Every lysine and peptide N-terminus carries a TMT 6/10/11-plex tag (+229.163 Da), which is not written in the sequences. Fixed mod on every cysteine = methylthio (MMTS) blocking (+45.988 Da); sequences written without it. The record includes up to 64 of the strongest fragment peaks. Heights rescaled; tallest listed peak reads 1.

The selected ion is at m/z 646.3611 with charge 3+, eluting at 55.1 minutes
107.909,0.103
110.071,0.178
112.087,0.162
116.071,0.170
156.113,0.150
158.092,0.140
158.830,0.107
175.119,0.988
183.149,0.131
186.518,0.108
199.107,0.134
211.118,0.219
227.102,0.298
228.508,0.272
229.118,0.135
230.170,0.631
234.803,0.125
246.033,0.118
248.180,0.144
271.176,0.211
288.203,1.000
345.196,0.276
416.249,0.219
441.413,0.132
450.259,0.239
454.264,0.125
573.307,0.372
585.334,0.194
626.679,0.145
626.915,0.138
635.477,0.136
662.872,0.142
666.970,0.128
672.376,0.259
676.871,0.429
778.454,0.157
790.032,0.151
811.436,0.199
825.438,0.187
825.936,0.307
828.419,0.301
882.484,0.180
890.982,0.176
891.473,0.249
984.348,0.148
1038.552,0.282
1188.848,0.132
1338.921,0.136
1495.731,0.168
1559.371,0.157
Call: DVEVARPLGGEAPELR (firm, 99%)
Mods: only the fixed ones; Elemental formula: C81[13C]4H142N23[15N]O27; Precursor error: +1.7 ppm; Bonds covered: 8 of 15; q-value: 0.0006; Species: Oryctolagus cuniculus
Assigned peaks: 175.119 -> y1, 288.203 -> y2, 585.334 -> y5, 828.419 -> y8, 1038.552 -> y10, 345.196 -> b1, 573.307 -> b3, 672.376 -> b4, 450.259 -> b6++, 676.871 -> b11++, 825.438 -> b14++, 158.092 -> y1-NH3, 271.176 -> y2-NH3, 882.484 -> b6-NH3, 199.107 -> internal PE-CO, 227.102 -> internal PE, 229.118 -> internal VE, 112.087 -> Imm-R-NH3, 230.170 -> tag ion, 825.936 -> b14++ iso1

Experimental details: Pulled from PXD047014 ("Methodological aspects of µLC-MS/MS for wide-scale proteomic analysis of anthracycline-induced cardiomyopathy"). The biological source of the sample is Oryctolagus cuniculus. Sample details: strain: New Zealand White; material: left ventricular myocardium; tmt channels: daunorubicin-treated and saline control, 3 animals each. Digest: trypsin. Fragmentation was carried out by HCD, with Q Exactive as the instrument.